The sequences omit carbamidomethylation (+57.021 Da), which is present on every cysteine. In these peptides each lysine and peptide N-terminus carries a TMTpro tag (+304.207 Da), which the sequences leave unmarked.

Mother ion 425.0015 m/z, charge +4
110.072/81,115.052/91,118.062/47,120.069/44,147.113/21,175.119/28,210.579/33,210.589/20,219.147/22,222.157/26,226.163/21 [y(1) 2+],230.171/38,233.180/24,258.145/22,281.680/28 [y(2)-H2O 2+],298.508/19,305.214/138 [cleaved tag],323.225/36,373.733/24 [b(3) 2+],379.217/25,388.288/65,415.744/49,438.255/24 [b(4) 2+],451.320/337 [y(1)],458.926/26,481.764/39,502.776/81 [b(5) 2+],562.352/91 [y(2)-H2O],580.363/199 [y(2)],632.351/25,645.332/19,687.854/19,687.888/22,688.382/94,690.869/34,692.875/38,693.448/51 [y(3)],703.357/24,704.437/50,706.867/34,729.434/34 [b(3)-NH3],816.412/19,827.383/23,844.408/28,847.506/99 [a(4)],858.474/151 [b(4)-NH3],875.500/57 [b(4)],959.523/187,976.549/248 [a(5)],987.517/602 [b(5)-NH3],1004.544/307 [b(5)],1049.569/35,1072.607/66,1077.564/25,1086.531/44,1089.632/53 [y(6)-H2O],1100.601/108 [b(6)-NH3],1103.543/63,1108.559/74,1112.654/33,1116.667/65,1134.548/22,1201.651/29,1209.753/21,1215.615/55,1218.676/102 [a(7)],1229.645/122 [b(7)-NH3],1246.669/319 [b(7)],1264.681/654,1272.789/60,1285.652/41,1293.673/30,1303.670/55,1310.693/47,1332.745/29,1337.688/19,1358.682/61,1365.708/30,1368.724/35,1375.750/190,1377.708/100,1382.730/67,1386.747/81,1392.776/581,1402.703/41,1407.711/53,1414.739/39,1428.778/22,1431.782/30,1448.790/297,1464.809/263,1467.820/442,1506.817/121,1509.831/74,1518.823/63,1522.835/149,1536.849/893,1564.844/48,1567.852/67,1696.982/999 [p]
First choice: REREEIEK
Estimated confidence: 98%
Mods: only the fixed ones
Formula: C60[13C]14H127N17[15N]4O23
Error: +0.2 ppm
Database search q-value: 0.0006
Species: Python bivittatus
Neutral mass: 1695.977 Da
Stretches of unproven order: R1-R3

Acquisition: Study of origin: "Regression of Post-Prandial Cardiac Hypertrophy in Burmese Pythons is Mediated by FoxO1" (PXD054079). The biological material was derived from Python bivittatus. Experimental condition: material: heart ventricle tissue; mixed: pooled feeding timepoints (TMT multiplex). The protease used was trypsin. These spectra were measured on Q Exactive HF-X. Fragment peaks have been charge-reduced to 1+ wherever their charge could be determined.